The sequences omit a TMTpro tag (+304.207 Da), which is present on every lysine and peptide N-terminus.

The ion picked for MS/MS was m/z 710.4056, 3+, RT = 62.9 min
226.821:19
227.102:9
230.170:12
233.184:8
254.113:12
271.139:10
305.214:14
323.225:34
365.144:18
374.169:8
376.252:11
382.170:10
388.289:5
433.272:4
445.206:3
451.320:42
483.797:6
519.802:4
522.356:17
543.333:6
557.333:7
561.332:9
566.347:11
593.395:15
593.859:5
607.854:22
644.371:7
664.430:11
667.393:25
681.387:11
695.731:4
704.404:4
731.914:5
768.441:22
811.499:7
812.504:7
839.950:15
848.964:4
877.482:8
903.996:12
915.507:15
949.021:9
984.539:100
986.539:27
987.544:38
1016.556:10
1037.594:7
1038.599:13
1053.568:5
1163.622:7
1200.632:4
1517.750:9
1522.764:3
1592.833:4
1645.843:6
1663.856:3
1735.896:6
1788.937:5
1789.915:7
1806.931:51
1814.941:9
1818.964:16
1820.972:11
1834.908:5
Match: unknown
Neutral mass: 2128.195 Da

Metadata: Proteins were subjected to digestion with trypsin. Instrument = Orbitrap Fusion Lumos.